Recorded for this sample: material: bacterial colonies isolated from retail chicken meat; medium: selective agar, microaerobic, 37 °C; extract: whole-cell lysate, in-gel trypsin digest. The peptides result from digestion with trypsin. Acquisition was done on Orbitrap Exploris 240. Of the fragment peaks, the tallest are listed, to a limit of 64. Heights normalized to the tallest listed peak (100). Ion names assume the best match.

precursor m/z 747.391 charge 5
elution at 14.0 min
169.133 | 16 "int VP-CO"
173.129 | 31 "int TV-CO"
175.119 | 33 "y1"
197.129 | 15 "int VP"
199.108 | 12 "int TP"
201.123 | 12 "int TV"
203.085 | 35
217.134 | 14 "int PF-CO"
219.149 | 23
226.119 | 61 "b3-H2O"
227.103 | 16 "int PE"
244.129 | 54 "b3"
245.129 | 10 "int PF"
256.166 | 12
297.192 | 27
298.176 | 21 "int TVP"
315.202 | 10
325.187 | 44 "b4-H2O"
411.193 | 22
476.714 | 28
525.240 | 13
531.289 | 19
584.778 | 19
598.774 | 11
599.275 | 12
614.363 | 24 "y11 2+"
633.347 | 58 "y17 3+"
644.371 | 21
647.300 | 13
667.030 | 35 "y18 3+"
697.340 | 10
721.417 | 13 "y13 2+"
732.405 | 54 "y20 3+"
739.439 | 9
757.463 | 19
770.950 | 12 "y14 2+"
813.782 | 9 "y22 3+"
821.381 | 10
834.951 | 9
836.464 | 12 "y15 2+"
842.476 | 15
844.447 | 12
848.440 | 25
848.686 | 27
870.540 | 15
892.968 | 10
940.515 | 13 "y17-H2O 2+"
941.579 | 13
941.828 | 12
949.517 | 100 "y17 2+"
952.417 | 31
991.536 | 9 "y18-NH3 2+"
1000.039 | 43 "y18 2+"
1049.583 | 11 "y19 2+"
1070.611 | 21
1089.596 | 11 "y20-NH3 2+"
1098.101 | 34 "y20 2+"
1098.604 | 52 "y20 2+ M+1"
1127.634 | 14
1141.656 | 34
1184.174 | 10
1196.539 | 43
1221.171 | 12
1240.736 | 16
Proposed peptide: AATVPEETIHNMPFPVTPEMVVDALRAVEAVSRR
Confidence: 0.90
Elemental formula: C163H266N46O50S2; Calculated monoisotopic mass: 3731.9127 Da; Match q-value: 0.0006